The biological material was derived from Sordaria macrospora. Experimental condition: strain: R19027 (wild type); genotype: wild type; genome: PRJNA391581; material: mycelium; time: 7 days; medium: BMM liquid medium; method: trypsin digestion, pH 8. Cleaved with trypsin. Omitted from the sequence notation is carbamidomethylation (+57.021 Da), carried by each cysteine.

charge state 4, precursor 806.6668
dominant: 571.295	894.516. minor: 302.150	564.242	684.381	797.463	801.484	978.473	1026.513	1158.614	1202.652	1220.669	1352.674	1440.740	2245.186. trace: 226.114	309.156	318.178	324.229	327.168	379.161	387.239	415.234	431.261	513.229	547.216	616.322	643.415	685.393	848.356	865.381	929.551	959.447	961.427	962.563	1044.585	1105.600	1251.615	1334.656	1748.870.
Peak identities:
  302.150 internal PGF
  324.229 internal PLL
  327.168 internal PGAT
  379.161 b3
  415.234 internal PGFL
  547.216 b5-NH3
  564.242 b5
  571.295 y5
  616.322 internal PHQGPV
  684.381 y6
  797.463 y7
  848.356 b8-NH3
  865.381 b8
  894.516 y8
  978.473 b9
  1220.669 y12
Peptide call: NTYNAPGFLPNGAAPHQGPVPGATPLLPNQGR
Posterior probability: 90%
Modified residues: none; Intensity explained: 59%; Bonds covered: 9 of 31; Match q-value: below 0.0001; Protein match: DUF2433 domain-containing protein (SMACR_00681, A0A8S8ZWR2); Position in protein: 7-38; Protein's organism: Sordaria macrospora; Observed mass: 3222.638 Da; Order not shown by the fragments: N1-Y3, N4-A5, P6-F8, P10-V20, P21-T24, P28-R32
Probably co-isolated: DGTGTVTAANASTLNDGASALVLGNK, charge 3, m/z 806.74; its peaks: y3 318.178, y4 431.261, y6 643.415, y8 801.484, b11 959.447, y12 1158.614